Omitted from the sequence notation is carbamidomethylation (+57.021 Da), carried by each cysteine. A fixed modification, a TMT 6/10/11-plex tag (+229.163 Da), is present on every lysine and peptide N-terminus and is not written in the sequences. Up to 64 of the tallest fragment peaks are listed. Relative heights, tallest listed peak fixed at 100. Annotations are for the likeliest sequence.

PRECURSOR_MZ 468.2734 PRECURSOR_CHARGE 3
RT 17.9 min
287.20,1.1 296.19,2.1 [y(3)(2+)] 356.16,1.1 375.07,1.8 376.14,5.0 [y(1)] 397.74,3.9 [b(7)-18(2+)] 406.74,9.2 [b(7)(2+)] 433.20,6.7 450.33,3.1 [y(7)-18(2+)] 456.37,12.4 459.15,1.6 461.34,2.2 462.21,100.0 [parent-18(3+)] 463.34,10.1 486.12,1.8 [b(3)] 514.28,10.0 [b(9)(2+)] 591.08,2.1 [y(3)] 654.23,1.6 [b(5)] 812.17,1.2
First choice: GQAPAGTQSK - 99%
Share of listed intensity explained: 78%

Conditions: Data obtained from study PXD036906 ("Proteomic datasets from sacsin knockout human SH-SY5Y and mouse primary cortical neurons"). The biological material was derived from Mus musculus. The digestion used trypsin. Fragmentation: CID. Fragment masses are of low resolution, good to about 0.5 m/z.